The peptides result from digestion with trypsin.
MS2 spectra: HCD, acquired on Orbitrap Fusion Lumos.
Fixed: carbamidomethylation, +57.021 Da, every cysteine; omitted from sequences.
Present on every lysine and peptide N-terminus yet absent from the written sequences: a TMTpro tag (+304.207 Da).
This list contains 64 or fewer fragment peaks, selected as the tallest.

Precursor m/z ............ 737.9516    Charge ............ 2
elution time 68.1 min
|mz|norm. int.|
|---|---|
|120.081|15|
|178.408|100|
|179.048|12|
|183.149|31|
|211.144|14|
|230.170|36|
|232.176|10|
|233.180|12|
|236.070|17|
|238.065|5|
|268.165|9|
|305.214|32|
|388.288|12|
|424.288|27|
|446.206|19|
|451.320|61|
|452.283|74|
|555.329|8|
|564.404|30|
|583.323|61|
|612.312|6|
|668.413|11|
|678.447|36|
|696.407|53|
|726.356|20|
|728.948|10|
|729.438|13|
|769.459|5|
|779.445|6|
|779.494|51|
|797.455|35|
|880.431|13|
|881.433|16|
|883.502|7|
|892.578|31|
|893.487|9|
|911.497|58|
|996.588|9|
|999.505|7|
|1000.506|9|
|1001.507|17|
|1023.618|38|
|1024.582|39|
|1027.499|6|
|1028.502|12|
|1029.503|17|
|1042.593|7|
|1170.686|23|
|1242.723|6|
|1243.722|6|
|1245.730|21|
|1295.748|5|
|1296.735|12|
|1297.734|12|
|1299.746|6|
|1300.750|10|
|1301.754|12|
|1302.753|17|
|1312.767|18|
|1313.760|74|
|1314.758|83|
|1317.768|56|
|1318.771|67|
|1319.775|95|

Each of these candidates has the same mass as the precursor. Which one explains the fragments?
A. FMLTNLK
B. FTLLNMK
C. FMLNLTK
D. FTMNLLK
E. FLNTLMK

Option A.

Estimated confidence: 99%
Ion assignments:
| m/z | ion |
|---|---|
| 120.081 | immonium F |
| 305.214 | tag ion |
| 424.288 | a1 |
| 451.320 | y1 |
| 452.283 | b1 |
| 555.329 | a2 |
| 564.404 | y2 |
| 583.323 | b2 |
| 668.413 | a3 |
| 678.447 | y3 |
| 696.407 | b3 |
| 728.948 | parent-H2O^2 |
| 729.438 | parent-NH3^2 |
| 769.459 | a4 |
| 779.445 | b4-H2O |
| 779.494 | y4 |
| 797.455 | b4 |
| 883.502 | a5 |
| 892.578 | y5 |
| 893.487 | b5-H2O |
| 911.497 | b5 |
| 996.588 | a6 |
| 1023.618 | y6 |
| 1024.582 | b6 |